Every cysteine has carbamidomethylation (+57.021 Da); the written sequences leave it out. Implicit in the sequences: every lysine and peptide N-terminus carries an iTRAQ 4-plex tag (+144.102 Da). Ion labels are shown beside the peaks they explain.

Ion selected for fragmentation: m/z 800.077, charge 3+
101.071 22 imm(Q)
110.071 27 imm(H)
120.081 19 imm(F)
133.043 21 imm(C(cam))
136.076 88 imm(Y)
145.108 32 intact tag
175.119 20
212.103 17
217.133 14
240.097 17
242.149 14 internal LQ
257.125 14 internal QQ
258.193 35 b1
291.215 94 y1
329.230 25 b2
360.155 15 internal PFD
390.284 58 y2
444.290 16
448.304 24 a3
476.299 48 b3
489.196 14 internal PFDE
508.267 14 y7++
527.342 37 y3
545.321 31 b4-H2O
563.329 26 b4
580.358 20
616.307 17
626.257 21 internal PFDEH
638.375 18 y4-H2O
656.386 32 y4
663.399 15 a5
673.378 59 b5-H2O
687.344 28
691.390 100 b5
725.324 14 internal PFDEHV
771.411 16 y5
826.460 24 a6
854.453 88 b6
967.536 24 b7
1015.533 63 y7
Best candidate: IAFSQYLQQCPFDEHVK
Confidence: very high
Alternative assignments: none found
Modifications: only the fixed ones | Share of listed intensity explained: 88% | Cleavages seen: 13 of 16 | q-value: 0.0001 | Precursor neutral mass: 2397.209 Da

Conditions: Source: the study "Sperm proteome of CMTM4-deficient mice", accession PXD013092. The sample under study is from Mus musculus. The sample: material: sperm; itraq mix: Cmtm4 knockout and wild type. Digestion was done with trypsin. Analysis was carried out on Q Exactive.